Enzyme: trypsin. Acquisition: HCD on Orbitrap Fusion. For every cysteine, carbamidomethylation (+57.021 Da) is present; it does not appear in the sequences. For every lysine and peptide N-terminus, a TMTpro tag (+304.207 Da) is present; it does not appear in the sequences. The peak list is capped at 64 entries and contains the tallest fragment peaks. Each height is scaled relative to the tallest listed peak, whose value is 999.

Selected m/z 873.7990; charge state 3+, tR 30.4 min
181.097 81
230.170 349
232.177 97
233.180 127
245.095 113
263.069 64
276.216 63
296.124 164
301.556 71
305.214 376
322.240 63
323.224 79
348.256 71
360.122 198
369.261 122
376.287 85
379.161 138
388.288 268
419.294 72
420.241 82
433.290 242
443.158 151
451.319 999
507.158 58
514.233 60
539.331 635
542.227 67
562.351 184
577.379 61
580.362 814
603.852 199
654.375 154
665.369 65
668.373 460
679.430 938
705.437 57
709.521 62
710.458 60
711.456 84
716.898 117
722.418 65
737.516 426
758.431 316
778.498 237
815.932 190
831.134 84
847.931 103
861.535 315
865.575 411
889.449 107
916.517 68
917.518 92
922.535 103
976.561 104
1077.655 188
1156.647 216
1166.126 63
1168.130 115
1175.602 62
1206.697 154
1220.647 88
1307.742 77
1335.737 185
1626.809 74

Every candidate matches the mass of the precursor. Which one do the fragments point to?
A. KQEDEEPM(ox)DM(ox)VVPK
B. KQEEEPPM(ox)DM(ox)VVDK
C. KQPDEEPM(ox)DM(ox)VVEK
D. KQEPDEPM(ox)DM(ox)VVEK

It is C, KQPDEEPM(ox)DM(ox)VVEK.

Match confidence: near certain
Fragment ions: 451.32: y1; 580.36: y2; 679.43: y3; 778.50: y4; 737.52: b1; 369.26: b1^2; 865.58: b2; 433.29: b2^2; 1077.66: b4; 539.33: b4^2; 1206.70: b5; 603.85: b5^2; 1335.74: b6; 668.37: b6^2; 716.90: b7^2; 847.93: b9^2; 562.35: y2-H2O; 861.54: y5-CH4SO; 976.56: y6-CH4SO; 1220.65: y8-CH4SO; 709.52: a1; 1307.74: a6; 245.10: int(PM(ox)); 263.07: int(M(ox)D); 360.12: int(PM(ox)D); 507.16: int(PM(ox)DM(ox)); 305.21: intact tag